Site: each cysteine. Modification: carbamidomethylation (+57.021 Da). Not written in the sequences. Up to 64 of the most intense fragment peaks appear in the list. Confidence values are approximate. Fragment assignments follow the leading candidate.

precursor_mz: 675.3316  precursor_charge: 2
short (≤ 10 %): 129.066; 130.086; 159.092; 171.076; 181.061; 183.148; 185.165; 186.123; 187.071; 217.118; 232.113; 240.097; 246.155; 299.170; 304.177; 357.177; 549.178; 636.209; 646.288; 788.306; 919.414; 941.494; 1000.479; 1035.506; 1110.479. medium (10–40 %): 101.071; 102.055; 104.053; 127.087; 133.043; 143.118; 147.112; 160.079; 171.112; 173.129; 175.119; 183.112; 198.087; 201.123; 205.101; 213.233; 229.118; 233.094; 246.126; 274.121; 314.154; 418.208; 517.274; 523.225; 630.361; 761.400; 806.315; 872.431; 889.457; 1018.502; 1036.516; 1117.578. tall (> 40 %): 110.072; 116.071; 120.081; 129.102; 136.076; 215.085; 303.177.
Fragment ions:
imm Q	101.071
imm E	102.055
imm M	104.053
y1	175.119
a2	205.101
b2-H2O	215.085
b2	233.094
y2	303.177
b3-H2O	314.154
internal-VEQ	357.177
y3	418.208
y4	517.274
y5	630.361
y6	761.400
y7-NH3	872.431
y7	889.457
y8-H2O	1000.479
y8	1018.502
y9	1117.578
Top candidate: MTVEQMLVDQR 0.99
Formula: C55H96N16O19S2 | Matched intensity: 40% | Cleavages seen: 9 of 10 | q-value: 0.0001 | Precursor neutral mass: 1348.649 Da | Order taken from the database: M1-T2

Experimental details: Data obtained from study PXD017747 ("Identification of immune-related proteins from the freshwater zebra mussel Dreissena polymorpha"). organism=Dreissena polymorpha. Protein cleavage by trypsin. Data were collected on Q Exactive HF.